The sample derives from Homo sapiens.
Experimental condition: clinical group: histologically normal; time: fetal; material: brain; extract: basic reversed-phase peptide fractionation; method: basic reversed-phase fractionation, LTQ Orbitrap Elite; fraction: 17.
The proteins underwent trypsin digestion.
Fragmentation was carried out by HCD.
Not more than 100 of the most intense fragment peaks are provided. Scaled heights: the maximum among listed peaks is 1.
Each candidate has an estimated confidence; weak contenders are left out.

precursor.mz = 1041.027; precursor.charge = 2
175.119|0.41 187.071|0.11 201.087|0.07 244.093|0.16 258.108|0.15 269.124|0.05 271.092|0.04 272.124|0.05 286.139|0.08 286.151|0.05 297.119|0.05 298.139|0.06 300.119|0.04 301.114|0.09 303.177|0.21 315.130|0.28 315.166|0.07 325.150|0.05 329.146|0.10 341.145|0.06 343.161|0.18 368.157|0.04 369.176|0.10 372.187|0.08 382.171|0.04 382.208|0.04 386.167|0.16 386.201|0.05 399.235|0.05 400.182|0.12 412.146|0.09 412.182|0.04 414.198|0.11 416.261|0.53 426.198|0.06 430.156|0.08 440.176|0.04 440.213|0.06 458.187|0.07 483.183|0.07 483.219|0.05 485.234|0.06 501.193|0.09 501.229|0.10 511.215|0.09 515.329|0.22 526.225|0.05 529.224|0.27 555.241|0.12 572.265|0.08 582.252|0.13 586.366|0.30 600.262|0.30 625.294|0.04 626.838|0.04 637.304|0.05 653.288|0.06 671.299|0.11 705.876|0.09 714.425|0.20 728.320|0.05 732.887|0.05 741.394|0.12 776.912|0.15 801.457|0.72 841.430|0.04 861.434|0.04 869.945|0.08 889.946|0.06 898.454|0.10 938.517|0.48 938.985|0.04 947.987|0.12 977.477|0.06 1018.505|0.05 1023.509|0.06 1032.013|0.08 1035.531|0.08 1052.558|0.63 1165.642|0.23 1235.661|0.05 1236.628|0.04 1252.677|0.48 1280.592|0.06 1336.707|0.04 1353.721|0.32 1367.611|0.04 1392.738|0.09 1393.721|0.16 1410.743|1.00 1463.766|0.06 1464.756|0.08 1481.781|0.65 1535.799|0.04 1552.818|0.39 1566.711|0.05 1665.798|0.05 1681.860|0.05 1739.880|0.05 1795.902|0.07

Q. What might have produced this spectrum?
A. ADVGGEAAGTSINHSQAVLQR
Match confidence: 99%
Could also be: none close

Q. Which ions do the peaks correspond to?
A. 1410.743 -> y13 | 801.457 -> y7 | 1481.781 -> y14 | 1052.558 -> y9 | 416.261 -> y3 | 938.517 -> y8 | 1252.677 -> y11 | 175.119 -> y1 | 1552.818 -> y15 | 1353.721 -> y12 | 600.262 -> b7 | 586.366 -> y5 | 315.130 -> internal GGEA | 529.224 -> b6 | 1165.642 -> y10 | 515.329 -> y4 | 303.177 -> y2 | 714.425 -> y6 | 343.161 -> b4 | 244.093 -> internal GGE | 1393.721 -> y13-NH3 | 776.912 -> y15²⁺ | 258.108 -> internal GEA | 582.252 -> b7-H2O | 741.394 -> y14²⁺ | 400.182 -> b5 | 947.987 -> y19²⁺ | 187.071 -> b2 | 671.299 -> b8 | 501.229 -> a6 | 329.146 -> internal DVGG | 898.454 -> y18²⁺ | 705.876 -> y13²⁺ | 511.215 -> b6-H2O | 1392.738 -> y13-H2O | 1464.756 -> y14-NH3 | 572.265 -> a7 | 286.139 -> b3 | 1035.531 -> y9-NH3 | 1032.013 -> p-H2O²⁺ | 372.187 -> a5 | 869.945 -> y17²⁺ | 201.087 -> internal EA | 1795.902 -> y18 | 315.166 -> a4 | 1463.766 -> y14-H2O | 653.288 -> b8-H2O | 1280.592 -> b14 | 1566.711 -> b17 | 272.124 -> internal DVG | 386.201 -> internal SQAV | 728.320 -> b9 | 399.235 -> y3-NH3 | 286.151 -> y2-NH3 | 1681.860 -> y16 | 732.887 -> y14-NH3²⁺ | 325.150 -> b4-H2O | 626.838 -> y11²⁺ | 382.171 -> b5-H2O | 841.430 -> y16²⁺ | 861.434 -> y17-NH3²⁺ | 1367.611 -> b15 | 938.985 -> y19-H2O²⁺ | 1535.799 -> y15-NH3 | 1336.707 -> y12-NH3